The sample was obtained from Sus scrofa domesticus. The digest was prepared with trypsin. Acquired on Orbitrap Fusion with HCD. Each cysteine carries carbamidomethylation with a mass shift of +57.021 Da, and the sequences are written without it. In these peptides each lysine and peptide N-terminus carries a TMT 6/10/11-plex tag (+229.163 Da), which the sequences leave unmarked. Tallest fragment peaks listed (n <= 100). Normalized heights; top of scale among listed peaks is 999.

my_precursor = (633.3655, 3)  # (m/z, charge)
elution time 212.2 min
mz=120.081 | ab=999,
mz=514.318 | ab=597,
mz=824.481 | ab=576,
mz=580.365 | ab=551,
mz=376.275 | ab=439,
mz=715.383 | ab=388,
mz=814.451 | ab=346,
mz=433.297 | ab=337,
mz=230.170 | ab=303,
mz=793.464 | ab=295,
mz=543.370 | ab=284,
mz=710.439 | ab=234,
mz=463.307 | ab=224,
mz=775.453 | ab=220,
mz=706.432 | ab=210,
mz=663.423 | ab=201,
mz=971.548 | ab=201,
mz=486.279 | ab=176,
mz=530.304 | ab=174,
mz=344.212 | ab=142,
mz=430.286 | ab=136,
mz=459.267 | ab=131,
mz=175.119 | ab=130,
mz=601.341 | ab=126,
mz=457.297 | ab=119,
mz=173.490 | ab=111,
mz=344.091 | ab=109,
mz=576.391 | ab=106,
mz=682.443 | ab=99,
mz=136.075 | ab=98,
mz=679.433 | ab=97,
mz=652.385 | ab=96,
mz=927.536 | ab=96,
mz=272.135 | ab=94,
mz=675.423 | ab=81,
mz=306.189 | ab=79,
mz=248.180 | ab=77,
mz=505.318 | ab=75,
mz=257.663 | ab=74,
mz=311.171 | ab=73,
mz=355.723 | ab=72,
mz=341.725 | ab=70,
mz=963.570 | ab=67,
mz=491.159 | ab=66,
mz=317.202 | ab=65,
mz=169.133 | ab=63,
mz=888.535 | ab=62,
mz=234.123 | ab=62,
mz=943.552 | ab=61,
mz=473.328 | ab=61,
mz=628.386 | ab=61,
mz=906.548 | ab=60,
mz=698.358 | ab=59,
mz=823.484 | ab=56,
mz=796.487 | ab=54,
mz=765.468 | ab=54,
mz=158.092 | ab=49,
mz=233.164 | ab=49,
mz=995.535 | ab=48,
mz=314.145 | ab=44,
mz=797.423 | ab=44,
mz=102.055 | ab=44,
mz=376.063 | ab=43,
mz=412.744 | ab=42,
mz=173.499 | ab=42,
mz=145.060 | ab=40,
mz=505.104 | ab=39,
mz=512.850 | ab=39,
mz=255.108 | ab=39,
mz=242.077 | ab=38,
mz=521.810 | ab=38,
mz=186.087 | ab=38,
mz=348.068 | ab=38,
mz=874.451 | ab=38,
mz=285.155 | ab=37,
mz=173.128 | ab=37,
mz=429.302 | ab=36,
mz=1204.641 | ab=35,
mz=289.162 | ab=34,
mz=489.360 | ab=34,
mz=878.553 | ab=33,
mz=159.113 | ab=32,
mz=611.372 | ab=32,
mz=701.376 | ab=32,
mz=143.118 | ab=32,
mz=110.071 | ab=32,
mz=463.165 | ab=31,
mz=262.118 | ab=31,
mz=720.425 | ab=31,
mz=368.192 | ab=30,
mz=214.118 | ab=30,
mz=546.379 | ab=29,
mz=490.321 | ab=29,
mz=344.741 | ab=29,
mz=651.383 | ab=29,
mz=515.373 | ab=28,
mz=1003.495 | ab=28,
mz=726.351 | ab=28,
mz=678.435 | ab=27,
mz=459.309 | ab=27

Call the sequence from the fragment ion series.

Charge 3+ and m/z 633.3655 put the neutral mass of the precursor at 1897.075 Da.

y ladder, starting at 19.018 for water plus a proton, read from the C-terminus:
y1 175.119: +156.101 = R
y2 289.162: +114.043 = N
y4 459.267: +170.105 = possibly A + V, or G + L/I
y5 530.304: +71.037 = A
y6 601.341: +71.037 = A
y7 715.383: +114.042 = N
y8 814.451: +99.068 = V
y9 927.536: +113.085 = L/I
What remains between the final y ion and the whole peptide (MH+)? 970.55 = residues left unassigned

b ions: N-terminus first, starting mass one proton (1.007):
b1 344.212: +343.205 = N with the terminal +229.16
b2 457.297: +113.085 = L/I
b3 514.318: +57.021 = G
b4 611.372: +97.054 = P
b5 710.439: +99.067 = V
b6 824.481: +114.042 = N
b7 971.548: +147.067 = F

What the steps support is NLGPVNFLVNAA(170.105 Da)NR; they leave the rest open. I and L are not distinguished.

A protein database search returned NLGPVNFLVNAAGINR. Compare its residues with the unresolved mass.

- GI: calculated 170.106, observed 170.105
Total: 1897.074 Da calculated, 1897.075 Da from the precursor.

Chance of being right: 0.99
Identified fragments: 120.081 (Imm-F), 514.318 (b3), 824.481 (b6), 715.383 (y7), 814.451 (y8), 230.170 (whole tag), 710.439 (b5), 971.548 (b7), 530.304 (y5), 344.212 (b1), 459.267 (y4), 175.119 (y1), 601.341 (y6), 457.297 (b2), 682.443 (a5), 927.536 (y9), 272.135 (y2-NH3), 311.171 (int PVN), 234.123 (int NF-CO), 943.552 (a7), 698.358 (y7-NH3), 796.487 (a6), 158.092 (y1-NH3), 314.145 (int NAAG), 797.423 (y8-NH3), 186.087 (int NA), 285.155 (int VNA), 429.302 (a2), 289.162 (y2), 611.372 (b4), 262.118 (int NF), 368.192 (int GPVN), 214.118 (int VN)